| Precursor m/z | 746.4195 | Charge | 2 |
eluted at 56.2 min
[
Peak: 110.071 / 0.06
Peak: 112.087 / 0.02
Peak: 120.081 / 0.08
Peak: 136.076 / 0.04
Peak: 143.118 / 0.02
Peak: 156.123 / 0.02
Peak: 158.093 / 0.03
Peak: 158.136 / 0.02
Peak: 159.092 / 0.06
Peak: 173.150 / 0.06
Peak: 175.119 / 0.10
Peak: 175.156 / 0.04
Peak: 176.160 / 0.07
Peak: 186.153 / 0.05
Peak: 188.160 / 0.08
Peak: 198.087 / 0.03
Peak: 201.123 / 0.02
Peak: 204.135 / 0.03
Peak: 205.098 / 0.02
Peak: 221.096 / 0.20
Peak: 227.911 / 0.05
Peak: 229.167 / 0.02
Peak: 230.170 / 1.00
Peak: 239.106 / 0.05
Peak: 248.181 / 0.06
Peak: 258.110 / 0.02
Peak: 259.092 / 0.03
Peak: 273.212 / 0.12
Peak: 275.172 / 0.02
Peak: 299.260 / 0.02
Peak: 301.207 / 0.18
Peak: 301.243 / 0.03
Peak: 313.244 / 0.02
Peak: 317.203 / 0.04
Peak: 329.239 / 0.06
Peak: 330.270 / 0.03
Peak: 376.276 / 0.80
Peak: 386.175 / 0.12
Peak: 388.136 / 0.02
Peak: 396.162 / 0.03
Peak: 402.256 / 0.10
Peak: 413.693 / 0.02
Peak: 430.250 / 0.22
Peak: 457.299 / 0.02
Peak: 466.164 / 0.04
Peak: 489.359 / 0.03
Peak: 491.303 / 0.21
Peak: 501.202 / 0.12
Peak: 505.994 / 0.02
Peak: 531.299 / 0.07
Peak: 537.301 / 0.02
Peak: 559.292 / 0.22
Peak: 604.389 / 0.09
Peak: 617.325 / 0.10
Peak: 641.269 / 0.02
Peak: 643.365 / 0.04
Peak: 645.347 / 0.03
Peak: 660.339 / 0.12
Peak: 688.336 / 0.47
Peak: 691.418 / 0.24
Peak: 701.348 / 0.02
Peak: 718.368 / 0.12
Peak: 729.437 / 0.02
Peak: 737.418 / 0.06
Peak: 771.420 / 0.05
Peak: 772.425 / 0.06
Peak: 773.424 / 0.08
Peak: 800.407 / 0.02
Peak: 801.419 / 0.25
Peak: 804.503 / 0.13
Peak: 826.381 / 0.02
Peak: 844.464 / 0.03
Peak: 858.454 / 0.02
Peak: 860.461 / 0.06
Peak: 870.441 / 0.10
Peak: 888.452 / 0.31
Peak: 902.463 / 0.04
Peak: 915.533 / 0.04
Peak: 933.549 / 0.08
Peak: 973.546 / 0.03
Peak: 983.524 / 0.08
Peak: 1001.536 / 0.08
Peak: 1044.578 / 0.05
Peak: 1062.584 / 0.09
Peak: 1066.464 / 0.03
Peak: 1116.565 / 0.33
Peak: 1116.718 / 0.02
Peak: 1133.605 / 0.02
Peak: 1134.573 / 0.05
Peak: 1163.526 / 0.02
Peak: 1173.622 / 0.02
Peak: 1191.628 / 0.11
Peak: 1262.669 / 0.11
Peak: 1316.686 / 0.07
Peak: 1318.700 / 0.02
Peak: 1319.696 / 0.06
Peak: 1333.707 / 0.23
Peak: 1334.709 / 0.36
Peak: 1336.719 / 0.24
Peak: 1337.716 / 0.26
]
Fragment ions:
  376.276 y1
  491.303 y2
  604.389 y3
  691.418 y4
  804.503 y5
  933.549 y6
  1062.584 y7
  1191.628 y8
  301.207 b1
  430.250 b2
  559.292 b3
  688.336 b4
  801.419 b5
  888.452 b6
  1001.536 b7
  1116.565 b8
  915.533 y6-H2O
  1044.578 y7-H2O
  1173.622 y8-H2O
  870.441 b6-H2O
  983.524 b7-H2O
  273.212 a1
  402.256 a2
  531.299 a3
  660.339 a4
  773.424 a5
  860.461 a6
  973.546 a7
  737.418 precursor-H2O^2
  201.123 int. LS
  259.092 int. EE
  388.136 int. EEE
  230.170 intact tag
Putative peptide: (+229.16)-AEEELSIDK(+229.16)
Conf.: 0.99
Mods: a TMT 6/10/11-plex tag on the N-terminus and a TMT 6/10/11-plex tag on K9
Chemical formula: C59[13C]8H112N12[15N]2O23
Share of listed intensity explained: 60%
Cleavages seen: 8 of 8
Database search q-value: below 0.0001
Source protein: Eukaryotic translation initiation factor 4 gamma 3 (EIF4G3, O43432)
Organism: Homo sapiens
Measured neutral mass: 1490.824 Da
Residues whose order the peaks leave open: none

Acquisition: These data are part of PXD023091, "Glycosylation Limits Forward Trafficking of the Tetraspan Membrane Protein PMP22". The sample was sourced from Homo sapiens. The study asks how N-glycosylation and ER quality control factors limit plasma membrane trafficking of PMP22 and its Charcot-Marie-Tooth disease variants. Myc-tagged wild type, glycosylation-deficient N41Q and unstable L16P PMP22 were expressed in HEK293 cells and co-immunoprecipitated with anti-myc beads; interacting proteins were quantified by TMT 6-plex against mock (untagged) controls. enzyme=trypsin. The peptide ions were fragmented by HCD.